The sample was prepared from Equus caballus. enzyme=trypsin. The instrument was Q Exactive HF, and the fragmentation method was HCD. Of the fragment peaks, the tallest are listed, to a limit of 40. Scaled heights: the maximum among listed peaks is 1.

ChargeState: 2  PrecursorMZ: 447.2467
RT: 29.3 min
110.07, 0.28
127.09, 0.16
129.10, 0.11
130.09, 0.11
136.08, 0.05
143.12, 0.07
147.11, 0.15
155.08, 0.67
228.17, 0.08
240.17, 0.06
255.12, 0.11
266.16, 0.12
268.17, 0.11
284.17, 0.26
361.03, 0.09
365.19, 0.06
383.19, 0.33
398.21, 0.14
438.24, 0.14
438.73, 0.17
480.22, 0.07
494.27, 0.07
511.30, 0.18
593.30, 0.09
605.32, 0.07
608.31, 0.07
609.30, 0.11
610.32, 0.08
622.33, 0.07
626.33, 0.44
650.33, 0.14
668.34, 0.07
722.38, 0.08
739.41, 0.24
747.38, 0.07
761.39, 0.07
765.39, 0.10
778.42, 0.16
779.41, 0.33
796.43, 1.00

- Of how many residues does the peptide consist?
  Residues: 8.

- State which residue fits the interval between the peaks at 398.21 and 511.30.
  Difference 113.09, in line with leucine or isoleucine (L/I) (residue mass 113.08).

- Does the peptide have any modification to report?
  Modifications to report: none.

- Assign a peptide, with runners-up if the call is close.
  PGIDLNHK - secure

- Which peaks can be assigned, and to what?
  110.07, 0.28 [Imm-H]
127.09, 0.16 [a2]
129.10, 0.11 [y1-18]
130.09, 0.11 [y1-17]
136.08, 0.05 [?]
143.12, 0.07 [?]
147.11, 0.15 [y1]
155.08, 0.67 [b2]
228.17, 0.08 [?]
240.17, 0.06 [a3]
255.12, 0.11 [?]
266.16, 0.12 [y2-18]
268.17, 0.11 [b3]
284.17, 0.26 [y2]
361.03, 0.09 [?]
365.19, 0.06 [?]
383.19, 0.33 [b4]
398.21, 0.14 [y3]
438.24, 0.14 [precursor-18^2]
438.73, 0.17 [precursor-17^2]
480.22, 0.07 [internal-DLNH]
494.27, 0.07 [y4-17]
511.30, 0.18 [y4]
593.30, 0.09 [b6-17]
605.32, 0.07 [?]
608.31, 0.07 [y5-18]
609.30, 0.11 [y5-17]
610.32, 0.08 [b6]
622.33, 0.07 [?]
626.33, 0.44 [y5]
650.33, 0.14 [?]
668.34, 0.07 [?]
722.38, 0.08 [y6-17]
739.41, 0.24 [y6]
747.38, 0.07 [b7]
761.39, 0.07 [?]
765.39, 0.10 [?]
778.42, 0.16 [y7-18]
779.41, 0.33 [y7-17]
796.43, 1.00 [y7]

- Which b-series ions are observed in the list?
  b2, b3, b4, b6 and b7.

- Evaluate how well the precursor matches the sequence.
  m/z calculated: 447.2456. Resulting error: +2.4 ppm.

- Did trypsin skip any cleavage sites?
  No, none.

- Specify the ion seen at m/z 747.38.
  For m/z 747.38, the assignment is b7: the first 7 residues (PGIDLNH), charge 1+.